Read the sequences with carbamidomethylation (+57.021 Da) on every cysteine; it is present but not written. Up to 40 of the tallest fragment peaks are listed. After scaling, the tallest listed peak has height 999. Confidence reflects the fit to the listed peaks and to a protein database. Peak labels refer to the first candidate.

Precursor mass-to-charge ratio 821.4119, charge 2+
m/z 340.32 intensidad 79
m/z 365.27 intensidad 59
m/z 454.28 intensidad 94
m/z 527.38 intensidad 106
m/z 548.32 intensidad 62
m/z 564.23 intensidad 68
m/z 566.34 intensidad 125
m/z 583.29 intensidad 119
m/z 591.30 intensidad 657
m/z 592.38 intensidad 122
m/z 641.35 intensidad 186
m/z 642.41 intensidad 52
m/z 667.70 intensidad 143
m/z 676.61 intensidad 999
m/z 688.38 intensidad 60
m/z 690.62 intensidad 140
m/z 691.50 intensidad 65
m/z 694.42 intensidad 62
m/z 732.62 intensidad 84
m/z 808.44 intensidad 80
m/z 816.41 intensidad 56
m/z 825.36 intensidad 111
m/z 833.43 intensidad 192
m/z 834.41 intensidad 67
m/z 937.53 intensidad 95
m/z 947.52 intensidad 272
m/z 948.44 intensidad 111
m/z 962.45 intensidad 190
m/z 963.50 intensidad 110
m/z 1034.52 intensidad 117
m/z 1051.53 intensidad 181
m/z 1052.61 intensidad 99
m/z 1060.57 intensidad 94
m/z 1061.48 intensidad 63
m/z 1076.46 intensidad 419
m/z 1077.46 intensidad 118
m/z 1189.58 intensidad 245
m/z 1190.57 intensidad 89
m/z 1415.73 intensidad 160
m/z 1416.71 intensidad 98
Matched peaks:
y3: 365.27
y5: 591.30
y7: 833.43
y8: 962.45
y9: 1076.46
y10: 1189.58
y12: 1415.73
b5: 566.34
b8: 937.53
b9: 1051.53
y6-17: 688.38
y7-17: 816.41
b5-18: 548.32
b9-17: 1034.52
y5 isotope: 592.38
y7 isotope: 834.41
y8 isotope: 963.50
b9 isotope: 1052.61
y9 isotope: 1077.46
y10 isotope: 1190.57
y12 isotope: 1416.71
Match: ILPELNEQNPEM[Oxidation]AK
Conf.: firm, 99%
Mods: oxidation on M12
Error: +0.8 ppm
Share of listed intensity explained: 53%
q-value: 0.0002
From protein: Multidrug ABC transporter substrate-binding protein (B9G79_10180, A0A1Z3N8X6)
Species: Bdellovibrio bacteriovorus
Residues whose order the peaks leave open: P3-E4, P10-E11, M12-K14

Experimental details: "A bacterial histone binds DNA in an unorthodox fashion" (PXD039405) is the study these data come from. Sample conditions: organism: Bdellovibrio bacteriovorus; material: cells; extract: sucrose gradient top fraction (soluble cytosolic proteins); method: LTQ Orbitrap Velos, CID, 120 min stepped gradient. Protease: trypsin. Fragmentation by CID. MS2 resolution: low (0.5 m/z tolerance).